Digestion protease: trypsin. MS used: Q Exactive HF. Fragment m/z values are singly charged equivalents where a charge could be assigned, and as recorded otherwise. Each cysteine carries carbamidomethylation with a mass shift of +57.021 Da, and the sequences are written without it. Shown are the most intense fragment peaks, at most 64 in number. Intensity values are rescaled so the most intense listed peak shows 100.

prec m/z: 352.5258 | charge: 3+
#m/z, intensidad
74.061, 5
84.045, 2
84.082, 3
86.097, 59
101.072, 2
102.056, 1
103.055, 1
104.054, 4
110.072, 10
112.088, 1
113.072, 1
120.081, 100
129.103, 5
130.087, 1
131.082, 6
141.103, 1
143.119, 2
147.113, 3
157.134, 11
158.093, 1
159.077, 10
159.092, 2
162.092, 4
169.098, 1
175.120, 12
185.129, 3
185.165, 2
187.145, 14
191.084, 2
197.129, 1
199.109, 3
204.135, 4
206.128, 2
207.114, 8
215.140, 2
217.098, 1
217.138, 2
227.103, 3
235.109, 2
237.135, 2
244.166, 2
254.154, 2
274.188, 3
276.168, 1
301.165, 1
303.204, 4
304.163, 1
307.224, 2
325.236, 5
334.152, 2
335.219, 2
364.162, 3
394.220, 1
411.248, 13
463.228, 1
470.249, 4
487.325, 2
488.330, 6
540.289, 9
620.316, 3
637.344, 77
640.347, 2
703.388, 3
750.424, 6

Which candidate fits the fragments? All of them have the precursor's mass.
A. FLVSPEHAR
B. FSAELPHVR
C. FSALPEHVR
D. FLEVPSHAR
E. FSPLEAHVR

Candidate C: FSALPEHVR. The b and y ions that match come to 1 for A, 6 for B, 8 for C, 2 for D and 5 for E.

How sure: 99%
Ions assigned: {"175.120": "y1", "274.188": "y2", "411.248": "y3", "206.128": "y3^2+", "540.289": "y4", "637.344": "y5", "750.424": "y6", "235.109": "b2", "158.093": "y1-17", "394.220": "y3-17", "620.316": "y5-17", "217.098": "b2-18", "207.114": "a2", "131.082": "int(SA-28)", "157.134": "int(AL-28)", "159.077": "int(SA)", "185.129": "int(AL)", "199.109": "int(PE-28)", "227.103": "int(PE)", "237.135": "int(HV)", "364.162": "int(PEH)", "463.228": "int(PEHV)", "84.045": "immonium E-18", "86.097": "immonium L/I", "102.056": "immonium E", "110.072": "immonium H", "112.088": "immonium R-17", "120.081": "immonium F"}